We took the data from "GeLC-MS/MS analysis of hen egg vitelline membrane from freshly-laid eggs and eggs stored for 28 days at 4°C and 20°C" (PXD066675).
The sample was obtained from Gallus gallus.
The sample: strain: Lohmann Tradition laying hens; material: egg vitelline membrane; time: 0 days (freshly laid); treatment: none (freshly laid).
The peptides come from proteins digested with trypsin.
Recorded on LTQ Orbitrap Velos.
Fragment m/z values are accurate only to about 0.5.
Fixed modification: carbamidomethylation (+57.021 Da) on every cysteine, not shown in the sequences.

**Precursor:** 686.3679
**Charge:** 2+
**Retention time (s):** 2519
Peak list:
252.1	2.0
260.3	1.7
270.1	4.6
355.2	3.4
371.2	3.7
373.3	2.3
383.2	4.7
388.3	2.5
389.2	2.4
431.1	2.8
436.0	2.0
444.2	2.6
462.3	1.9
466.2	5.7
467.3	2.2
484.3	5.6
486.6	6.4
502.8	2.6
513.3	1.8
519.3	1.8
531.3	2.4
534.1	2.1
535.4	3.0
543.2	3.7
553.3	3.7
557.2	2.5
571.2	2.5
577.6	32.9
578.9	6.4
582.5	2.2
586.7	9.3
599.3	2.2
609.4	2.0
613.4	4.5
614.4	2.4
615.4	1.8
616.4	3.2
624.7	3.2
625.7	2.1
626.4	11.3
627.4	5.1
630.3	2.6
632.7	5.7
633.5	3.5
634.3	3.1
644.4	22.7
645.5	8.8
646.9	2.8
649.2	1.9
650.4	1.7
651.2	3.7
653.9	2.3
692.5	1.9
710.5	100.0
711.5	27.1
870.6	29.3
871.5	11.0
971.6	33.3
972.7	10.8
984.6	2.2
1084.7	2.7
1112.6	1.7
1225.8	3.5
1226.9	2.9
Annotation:
- 388.3: y3
- 613.4: y5
- 710.5: y6
- 870.6: y7
- 971.6: y8
- 586.7: y10^2+
- 984.6: b9
- 1112.6: b10
- 1225.8: b11
- 577.6: y10-H2O^2+
- 484.3: b5-H2O
- 644.4: b6-H2O
- 373.3: a4
- 614.4: y5 13C
- 645.5: b6-H2O 13C
- 711.5: y6 13C
- 871.5: y7 13C
- 972.7: y8 13C
- 1226.9: b11 13C
Proposed peptide: LSSITCPPQQLK
Match probability: 0.99
Elemental formula: C59H102N16O19S; Precursor error: -1.1 ppm; Matched intensity: 69%; Backbone bonds with an ion: 8 of 11; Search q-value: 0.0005; Observed mass: 1370.721 Da